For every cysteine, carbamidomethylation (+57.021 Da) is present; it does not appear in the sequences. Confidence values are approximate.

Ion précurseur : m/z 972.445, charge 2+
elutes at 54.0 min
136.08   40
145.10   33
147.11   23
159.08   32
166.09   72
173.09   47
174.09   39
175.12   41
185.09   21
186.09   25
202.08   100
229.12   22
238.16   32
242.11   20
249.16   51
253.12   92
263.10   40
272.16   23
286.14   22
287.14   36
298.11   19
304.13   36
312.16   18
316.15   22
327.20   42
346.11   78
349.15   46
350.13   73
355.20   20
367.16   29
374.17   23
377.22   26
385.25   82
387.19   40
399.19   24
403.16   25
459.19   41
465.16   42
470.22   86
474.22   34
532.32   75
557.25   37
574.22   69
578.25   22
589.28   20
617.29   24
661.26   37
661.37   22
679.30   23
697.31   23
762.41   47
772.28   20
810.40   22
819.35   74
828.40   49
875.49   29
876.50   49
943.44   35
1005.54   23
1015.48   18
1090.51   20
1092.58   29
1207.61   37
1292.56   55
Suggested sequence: TGLDSPSGIDFSDITANSF (prob. 0.99)
Explained intensity: 38%
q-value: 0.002
Neutral mass: 1942.875 Da
Specificity: one end was not made by the enzyme
Order taken from the database: T1-G2, P6-I9, S12-D13, I14-A16
Fragment annotation:
159.08,b2
166.09,y1
242.11,int(PSG)
253.12,y2
272.16,b3
286.14,int(GLD)
287.14,int(TAN)
316.15,int(LDS)
349.15,y3-H2O
350.13,y3-NH3
355.20,int(PSGI)
367.16,y3
374.17,int(TANS)
387.19,b4
465.16,int(DFSD)
470.22,int(PSGID)
474.22,b5
617.29,int(PSGIDF)
697.31,b8-H2O
810.40,b9-H2O
828.40,b9
943.44,b10
1090.51,b11
1292.56,b13

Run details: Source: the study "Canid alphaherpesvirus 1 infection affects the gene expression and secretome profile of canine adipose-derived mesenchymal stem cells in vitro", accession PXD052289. The origin of the sample is Canis lupus familiaris. Experimental condition: material: secretome (conditioned medium) of adipose-derived mesenchymal stem cells; medium: DMEM low glucose. Peptides were produced with trypsin as the protease. The instrument was Q Exactive Plus.